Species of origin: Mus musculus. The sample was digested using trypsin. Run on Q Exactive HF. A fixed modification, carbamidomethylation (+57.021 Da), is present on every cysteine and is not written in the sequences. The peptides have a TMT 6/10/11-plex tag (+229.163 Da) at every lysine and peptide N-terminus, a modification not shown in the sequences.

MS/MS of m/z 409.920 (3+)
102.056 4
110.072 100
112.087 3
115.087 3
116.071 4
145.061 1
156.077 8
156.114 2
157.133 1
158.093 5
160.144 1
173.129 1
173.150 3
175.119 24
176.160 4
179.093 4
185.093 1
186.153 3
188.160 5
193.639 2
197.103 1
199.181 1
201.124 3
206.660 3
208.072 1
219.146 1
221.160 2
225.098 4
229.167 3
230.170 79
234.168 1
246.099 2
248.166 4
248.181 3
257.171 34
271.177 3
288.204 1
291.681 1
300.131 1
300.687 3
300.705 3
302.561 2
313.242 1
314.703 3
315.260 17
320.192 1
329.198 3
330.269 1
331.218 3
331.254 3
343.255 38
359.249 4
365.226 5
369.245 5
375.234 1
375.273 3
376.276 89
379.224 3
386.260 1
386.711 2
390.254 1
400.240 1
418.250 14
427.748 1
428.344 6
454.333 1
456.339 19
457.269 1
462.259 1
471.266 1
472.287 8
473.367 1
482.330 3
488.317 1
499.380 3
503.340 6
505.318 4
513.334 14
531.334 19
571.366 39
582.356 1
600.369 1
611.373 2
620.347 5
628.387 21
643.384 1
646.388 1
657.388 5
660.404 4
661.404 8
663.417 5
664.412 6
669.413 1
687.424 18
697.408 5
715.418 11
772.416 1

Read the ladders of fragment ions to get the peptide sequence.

For the precursor at m/z 409.920 in charge state 3+, the neutral mass is 1226.738 Da.

y series from the C-terminal end, starting value H2O + H+ (19.018):
y1 376.276: +357.258 = K(+229.16)
y2 513.334: +137.058 = H
y3 600.369: +87.035 = S
y4 657.388: +57.019 = G
y5 772.416: +115.028 = D
Beyond the last y ion, up to the whole peptide (MH+): 455.33 = possibly L/I + L/I, after taking off the terminal +229.16

The b series goes from the N-terminus, and its starting value is a proton (1.007):
b1 343.255: +342.248 = L/I with the terminal +229.16
b2 456.339: +113.084 = L/I
b3 571.366: +115.027 = D
b4 628.387: +57.021 = G
b5 715.418: +87.031 = S
Last b -> MH+ - H2O (whole peptide): 494.32 = perhaps H + K(+229.16) (order unknown)

Record: peptide LIDGSHK, matched; mass 1226.739 Da, calculated. Caveat: nothing in these steps tells L from I.

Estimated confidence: 99%
Peak labels:
y1+	376.276
y2+	513.334
y2++	257.171
y3+	600.369
y3++	300.687
y4+	657.388
y4++	329.198
y5+	772.416
y5++	386.711
b1+	343.255
b2+	456.339
b3+	571.366
b4+	628.387
b5+	715.418
y1-NH3+	359.249
y3-H2O+	582.356
y3-H2O++	291.681
y4-H2O++	320.192
b5-H2O+	697.408
a1+	315.260
a2+	428.344
a5+	687.424
int GS	145.061
int SH-CO	197.103
int SH	225.098
imm. H	110.072
tag ion	230.170